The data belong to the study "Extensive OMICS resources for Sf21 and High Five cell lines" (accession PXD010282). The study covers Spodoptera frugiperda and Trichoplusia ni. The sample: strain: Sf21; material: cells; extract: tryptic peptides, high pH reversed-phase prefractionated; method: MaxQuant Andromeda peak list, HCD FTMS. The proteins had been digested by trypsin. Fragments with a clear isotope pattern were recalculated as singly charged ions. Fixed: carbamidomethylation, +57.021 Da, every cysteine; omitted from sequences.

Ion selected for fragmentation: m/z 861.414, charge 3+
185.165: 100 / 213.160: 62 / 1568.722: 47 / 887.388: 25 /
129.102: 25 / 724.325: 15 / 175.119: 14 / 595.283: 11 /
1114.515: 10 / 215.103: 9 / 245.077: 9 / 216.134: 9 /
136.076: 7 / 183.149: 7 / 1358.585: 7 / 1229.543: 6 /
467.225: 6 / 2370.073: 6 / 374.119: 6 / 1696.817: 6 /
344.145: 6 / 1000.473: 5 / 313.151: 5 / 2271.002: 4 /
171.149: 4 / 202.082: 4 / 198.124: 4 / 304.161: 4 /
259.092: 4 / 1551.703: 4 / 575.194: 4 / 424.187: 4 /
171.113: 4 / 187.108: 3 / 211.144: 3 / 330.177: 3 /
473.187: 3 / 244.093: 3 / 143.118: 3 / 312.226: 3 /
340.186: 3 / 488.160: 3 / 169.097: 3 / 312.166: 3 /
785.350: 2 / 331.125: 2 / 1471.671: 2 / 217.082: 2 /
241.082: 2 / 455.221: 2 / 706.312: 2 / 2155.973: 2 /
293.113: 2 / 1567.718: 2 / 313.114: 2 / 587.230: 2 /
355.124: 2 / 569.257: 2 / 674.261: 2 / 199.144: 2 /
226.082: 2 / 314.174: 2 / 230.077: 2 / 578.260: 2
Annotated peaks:
175.119: y1 +R
304.161: y2 +E
467.225: y3 +Y
595.283: y4 +Q
724.325: y5 +E
887.388: y6 +Y
1000.473: y7 +L
1114.515: y8 +N
1229.543: y9 +D
1358.585: y10 +E
1471.671: y11 +I
1568.722: y12 +P
1696.817: y13 +K
2155.973: y17
2271.002: y18 +D
2370.073: y19 +V
213.160: b2 +LV
312.226: b3 +V
578.260: y4-17
706.312: y5-18
1551.703: y12-17
185.165: a2
171.149: int. VV-28
183.149: int. PI-28
187.108: int. VD-28
198.124: int. SK-18
199.144: int. VV
202.082: int. NS
211.144: int. PI
215.103: int. VD
216.134: int. SK
217.082: int. DE-28
226.082: int. EN-18
230.077: int. DN
241.082: int. EE-18
244.093: int. EN
245.077: int. DE
259.092: int. EE
293.113: int. YE
312.166: int. NSK-18
313.114: int. ENS-18
314.174: int. VVD
330.177: int. NSK
331.125: int. ENS
340.186: int. PIE
344.145: int. VDE
374.119: int. DEE
473.187: int. VDEE
488.160: int. DEEN
569.257: int. PIEDN
136.076: immonium Y
First choice: LVVDEENSKPIEDNLYEQYER - 99%
Monoisotopic mass: 2581.2184 Da | Explained intensity: 89% | Backbone bonds with an ion: 16 of 20 | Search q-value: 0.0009 | Precursor neutral mass: 2581.220 Da